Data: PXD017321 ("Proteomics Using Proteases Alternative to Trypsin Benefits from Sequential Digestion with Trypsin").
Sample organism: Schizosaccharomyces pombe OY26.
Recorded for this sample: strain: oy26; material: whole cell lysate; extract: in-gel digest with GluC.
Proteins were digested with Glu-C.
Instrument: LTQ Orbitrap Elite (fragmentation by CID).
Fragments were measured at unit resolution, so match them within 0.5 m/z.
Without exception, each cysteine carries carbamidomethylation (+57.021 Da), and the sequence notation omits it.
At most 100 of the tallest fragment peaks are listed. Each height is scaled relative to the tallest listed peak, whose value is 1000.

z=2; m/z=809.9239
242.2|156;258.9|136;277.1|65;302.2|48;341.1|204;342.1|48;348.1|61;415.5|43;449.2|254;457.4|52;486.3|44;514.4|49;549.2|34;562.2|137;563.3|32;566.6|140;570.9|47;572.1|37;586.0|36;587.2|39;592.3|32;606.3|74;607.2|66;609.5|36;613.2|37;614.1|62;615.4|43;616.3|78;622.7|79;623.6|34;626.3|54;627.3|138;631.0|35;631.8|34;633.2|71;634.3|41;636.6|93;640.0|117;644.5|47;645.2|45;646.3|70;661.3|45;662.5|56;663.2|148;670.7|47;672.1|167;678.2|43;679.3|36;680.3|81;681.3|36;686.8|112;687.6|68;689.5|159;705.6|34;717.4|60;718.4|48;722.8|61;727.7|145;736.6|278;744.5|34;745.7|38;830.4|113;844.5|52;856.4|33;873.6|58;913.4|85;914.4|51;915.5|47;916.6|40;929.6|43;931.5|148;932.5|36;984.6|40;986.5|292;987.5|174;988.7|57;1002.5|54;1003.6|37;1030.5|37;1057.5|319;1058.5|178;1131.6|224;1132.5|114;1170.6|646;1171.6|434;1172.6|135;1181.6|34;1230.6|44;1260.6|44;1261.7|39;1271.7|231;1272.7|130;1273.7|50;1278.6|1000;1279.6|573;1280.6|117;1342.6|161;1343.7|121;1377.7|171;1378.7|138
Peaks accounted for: {"277.1": "y2 +EE", "348.1": "y3 +A", "449.2": "y4 +T", "562.2": "y5 +L", "633.2": "y6 +A", "931.5": "y9 +RAA", "1181.6": "y11 +SY", "1278.6": "y12 +P", "640.0": "y12²⁺", "1377.7": "y13 +V", "689.5": "y13²⁺", "242.2": "b2 +IQ", "341.1": "b3 +V", "844.5": "b7", "915.5": "b8 +A", "986.5": "b9 +A", "1057.5": "b10 +A", "1170.6": "b11 +L", "1271.7": "b12 +T", "1342.6": "b13 +A", "736.6": "b14²⁺ +E", "913.4": "y9-H2O", "1260.6": "y12-H2O", "680.3": "y13-H2O²⁺", "563.3": "y5 M+1", "932.5": "y9 M+1", "987.5": "b9 M+1", "1058.5": "b10 M+1", "1171.6": "b11 M+1", "1261.7": "y12-H2O M+1", "1272.7": "b12 M+1", "1279.6": "y12 M+1", "1343.7": "b13 M+1", "1378.7": "y13 M+1"}
Candidates:
1) IQVPSYRAAALTAEE, 99%
Modified residues: none | Calculated mass: 1617.8362 Da | Bond coverage: 12 of 14 | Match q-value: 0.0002 | Species: Schizosaccharomyces pombe